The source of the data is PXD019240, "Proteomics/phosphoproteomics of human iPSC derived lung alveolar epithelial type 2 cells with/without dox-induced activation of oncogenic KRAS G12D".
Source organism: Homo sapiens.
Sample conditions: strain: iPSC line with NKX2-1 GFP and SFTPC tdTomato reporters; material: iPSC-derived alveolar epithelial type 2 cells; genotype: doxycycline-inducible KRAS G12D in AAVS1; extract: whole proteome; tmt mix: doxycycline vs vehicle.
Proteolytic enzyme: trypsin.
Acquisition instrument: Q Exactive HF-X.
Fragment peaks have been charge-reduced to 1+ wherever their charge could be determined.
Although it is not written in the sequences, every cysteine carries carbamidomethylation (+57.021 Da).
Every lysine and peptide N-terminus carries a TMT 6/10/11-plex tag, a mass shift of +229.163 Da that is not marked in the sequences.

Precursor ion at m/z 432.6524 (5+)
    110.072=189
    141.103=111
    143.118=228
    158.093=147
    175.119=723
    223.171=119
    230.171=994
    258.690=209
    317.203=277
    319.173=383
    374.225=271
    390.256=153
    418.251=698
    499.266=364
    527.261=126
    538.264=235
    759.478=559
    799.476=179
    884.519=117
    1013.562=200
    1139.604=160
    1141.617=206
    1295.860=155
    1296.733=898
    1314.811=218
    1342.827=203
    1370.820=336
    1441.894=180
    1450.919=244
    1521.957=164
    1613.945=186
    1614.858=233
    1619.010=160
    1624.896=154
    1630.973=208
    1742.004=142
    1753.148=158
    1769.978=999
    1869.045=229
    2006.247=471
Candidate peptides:
1. CHKEKVSGQVGSR - 99%
PTMs: only the fixed ones; Formula: C83[13C]12H162N25[15N]3O26S; Error: +0.3 ppm; Explained intensity: 34%; Backbone bonds with an ion: 8 of 12; Source protein: E3 ubiquitin-protein ligase MIB1 (MIB1, Q86YT6); Protein's organism: Homo sapiens; Neutral mass: 2158.226 Da
Assignments:
    110.072=189 (H immonium)
    141.103=111 (?)
    143.118=228 (?)
    158.093=147 (y1-NH3)
    175.119=723 (y1)
    223.171=119 (?)
    230.171=994 (intact tag)
    258.690=209 (?)
    317.203=277 (?)
    319.173=383 (y3)
    374.225=271 (?)
    390.256=153 (?)
    418.251=698 (?)
    499.266=364 (a2)
    527.261=126 (b2)
    538.264=235 (?)
    759.478=559 (?)
    799.476=179 (?)
    884.519=117 (b3)
    1013.562=200 (b4)
    1139.604=160 (?)
    1141.617=206 (?)
    1295.860=155 (?)
    1296.733=898 (?)
    1314.811=218 (?)
    1342.827=203 (a5)
    1370.820=336 (b5)
    1441.894=180 (?)
    1450.919=244 (?)
    1521.957=164 (?)
    1613.945=186 (b8)
    1614.858=233 (?)
    1619.010=160 (?)
    1624.896=154 (?)
    1630.973=208 (?)
    1742.004=142 (b9)
    1753.148=158 (?)
    1769.978=999 (?)
    1869.045=229 (?)
    2006.247=471 (?)